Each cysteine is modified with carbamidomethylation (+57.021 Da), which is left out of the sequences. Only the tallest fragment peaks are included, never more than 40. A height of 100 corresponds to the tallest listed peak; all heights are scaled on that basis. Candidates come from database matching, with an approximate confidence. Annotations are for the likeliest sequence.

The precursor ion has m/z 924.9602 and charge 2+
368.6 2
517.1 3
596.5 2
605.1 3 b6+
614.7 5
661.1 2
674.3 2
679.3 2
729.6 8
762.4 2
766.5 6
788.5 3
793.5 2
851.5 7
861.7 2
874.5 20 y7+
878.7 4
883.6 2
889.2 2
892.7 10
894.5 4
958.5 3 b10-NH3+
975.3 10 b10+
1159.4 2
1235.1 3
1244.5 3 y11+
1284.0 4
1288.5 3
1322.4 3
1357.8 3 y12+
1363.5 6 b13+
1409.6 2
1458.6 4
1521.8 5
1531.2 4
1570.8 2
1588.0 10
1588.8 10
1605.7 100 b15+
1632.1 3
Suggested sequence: VYGTALQNGAPYQEIPQ
Certainty: probable
Alternative assignments: none
Modifications: none; Calculated mass: 1847.9054 Da; Mass error: +0.3 ppm; Intensity explained: 54%; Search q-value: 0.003; Source protein: 23S rRNA (guanosine(2553)-2'-O)-methyltransferase RlmP (rlmP, P94538); Residues: 179-195; Cleavage: one end was not made by the enzyme; Order not shown by the fragments: V1-A5, Q7-A10, P11-Q13, E14-I15, P16-Q17

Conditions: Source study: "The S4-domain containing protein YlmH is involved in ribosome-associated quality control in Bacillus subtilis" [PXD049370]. Biological source: Bacillus subtilis subsp. subtilis str. 168. Conditions of this sample: strain: 168; material: cells; medium: LB; extract: anti-FLAG affinity pull-down, in-gel tryptic digest. Proteins were proteolysed with trypsin. Spectra were acquired on Q Exactive Plus. Fragments were measured at unit resolution, so match them within 0.5 m/z.